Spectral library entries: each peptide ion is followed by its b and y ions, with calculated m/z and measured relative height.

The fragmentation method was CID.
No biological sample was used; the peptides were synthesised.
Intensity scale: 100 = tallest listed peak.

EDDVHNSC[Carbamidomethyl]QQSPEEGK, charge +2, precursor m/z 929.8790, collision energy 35
1) 333.177	23 (y3)
2) 462.219	4 (y4)
3) 559.272	88 (y5)
4) 596.231	23 (b5)
5) 646.304	58 (y6)
6) 700.797	100 (y12++)
7) 710.274	23 (b6)
8) 750.331	88 (y13++)
9) 774.363	12 (y7)
10) 797.306	15 (b7)
11) 807.844	85 (y14++)
12) 828.316	8 (b14++)
13) 856.826	8 (b15++)
14) 865.358	15 (y15++)
15) 902.421	15 (y8)
16) 957.337	8 (b8)
17) 1062.452	19 (y9)
18) 1085.395	19 (b9)
19) 1149.484	50 (y10)
20) 1213.454	42 (b10)
21) 1263.527	88 (y11)
22) 1300.486	38 (b11)
23) 1400.586	27 (y12)
24) 1526.581	12 (b13)
25) 1655.624	12 (b14)

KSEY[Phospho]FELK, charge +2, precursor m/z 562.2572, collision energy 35
1) 216.134	2 (b2)
2) 260.197	46 (y2)
3) 345.177	2 (b3)
4) 389.239	2 (y3)
5) 489.204	1 (b7++)
6) 498.210	3 (y7++)
7) 536.308	5 (y4)
8) 588.207	2 (b4)
9) 735.275	4 (b5)
10) 779.338	12 (y5)
11) 864.318	74 (b6)
12) 908.380	16 (y6)
13) 977.402	46 (b7)
14) 995.412	100 (y7)

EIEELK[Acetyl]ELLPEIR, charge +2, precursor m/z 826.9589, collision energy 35
1) 288.203	7 (y2)
2) 514.298	100 (y4)
3) 614.303	1 (b5)
4) 627.382	18 (y5)
5) 740.466	4 (y6)
6) 784.409	11 (b6)
7) 869.509	4 (y7)
8) 913.451	3 (b7)
9) 1026.535	21 (b8)
10) 1039.615	3 (y8)
11) 1139.619	78 (b9)
12) 1152.699	1 (y9)
13) 1478.799	3 (b12)

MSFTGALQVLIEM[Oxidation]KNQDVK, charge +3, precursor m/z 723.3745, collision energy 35
1) 219.080	3 (b2)
2) 246.181	2 (y2)
3) 366.148	2 (b3)
4) 439.724	2 (y7++)
5) 467.196	6 (b4)
6) 504.245	1 (y8++)
7) 524.217	1 (b5)
8) 560.787	5 (y9++)
9) 595.254	2 (b6)
10) 603.310	2 (y5)
11) 617.329	3 (y10++)
12) 666.863	3 (y11++)
13) 708.339	3 (b7)
14) 731.405	2 (y6)
15) 787.435	13 (y13++)
16) 822.953	10 (y14++)
17) 851.464	62 (y15++)
18) 878.440	1 (y7)
19) 901.988	66 (y16++)
20) 904.458	2 (b16++)
21) 935.466	2 (b9)
22) 961.971	5 (b17++)
23) 975.522	100 (y17++)
24) 1007.483	1 (y8)
25) 1011.505	5 (b18++)
26) 1019.038	61 (y18++)
27) 1048.550	1 (b10)

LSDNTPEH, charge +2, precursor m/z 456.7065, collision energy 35
1) 156.077	9 (y1)
2) 201.123	61 (b2)
3) 316.150	17 (b3)
4) 356.648	4 (y6++)
5) 382.172	83 (y3)
6) 400.164	17 (y7++)
7) 430.193	30 (b4)
8) 483.220	17 (y4)
9) 531.241	30 (b5)
10) 597.263	26 (y5)
11) 712.290	100 (y6)
12) 799.322	48 (y7)

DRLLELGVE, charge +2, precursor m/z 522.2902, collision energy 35
1) 148.060	3 (y1)
2) 247.129	5 (y2)
3) 272.135	2 (b2)
4) 304.150	12 (y3)
5) 385.219	2 (b3)
6) 399.229	9 (b7++)
7) 417.234	26 (y4)
8) 448.764	100 (b8++)
9) 464.777	1 (y8++)
10) 498.303	20 (b4)
11) 546.277	13 (y5)
12) 627.346	29 (b5)
13) 659.361	2 (y6)
14) 740.430	35 (b6)
15) 772.445	4 (y7)
16) 797.452	19 (b7)
17) 896.520	88 (b8)

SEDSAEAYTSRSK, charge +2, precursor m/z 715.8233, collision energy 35
1) 234.145	7 (y2)
2) 332.109	9 (b3)
3) 371.198	9 (y6++)
4) 390.246	4 (y3)
5) 406.717	2 (y7++)
6) 419.141	13 (b4)
7) 477.278	24 (y4)
8) 490.178	7 (b5)
9) 506.757	4 (y9++)
10) 550.273	37 (y10++)
11) 578.326	37 (y5)
12) 599.255	7 (b11++)
13) 607.786	30 (y11++)
14) 619.221	15 (b6)
15) 642.771	4 (b12++)
16) 672.307	11 (y12++)
17) 690.258	11 (b7)
18) 741.389	33 (y6)
19) 812.426	57 (y7)
20) 853.321	2 (b8)
21) 941.469	26 (y8)
22) 954.369	4 (b9)
23) 1012.506	100 (y9)
24) 1041.401	37 (b10)
25) 1099.538	35 (y10)
26) 1197.502	9 (b11)
27) 1214.565	7 (y11)
28) 1284.534	7 (b12)

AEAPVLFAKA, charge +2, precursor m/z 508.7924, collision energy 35
1) 201.087	63 (b2)
2) 218.150	12 (y2)
3) 272.124	41 (b3)
4) 289.187	19 (y3)
5) 369.177	1 (b4)
6) 373.234	19 (y7++)
7) 408.753	58 (y8++)
8) 436.255	18 (y4)
9) 464.269	20 (b9++)
10) 468.245	11 (b5)
11) 473.274	5 (y9++)
12) 549.340	13 (y5)
13) 581.329	31 (b6)
14) 648.408	4 (y6)
15) 728.398	26 (b7)
16) 745.461	100 (y7)
17) 799.435	30 (b8)
18) 816.498	89 (y8)
19) 927.530	1 (b9)

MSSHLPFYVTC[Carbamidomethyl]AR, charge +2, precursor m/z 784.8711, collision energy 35
1) 443.171	5 (b4)
2) 507.234	3 (y4)
3) 556.255	32 (b5)
4) 606.303	3 (y5)
5) 632.319	4 (y10++)
6) 675.835	4 (y11++)
7) 719.351	2 (y12++)
8) 769.366	3 (y6)
9) 916.435	2 (y7)
10) 963.439	2 (b8)
11) 1013.487	100 (y8)
12) 1062.508	3 (b9)
13) 1126.571	11 (y9)
14) 1394.623	1 (b12)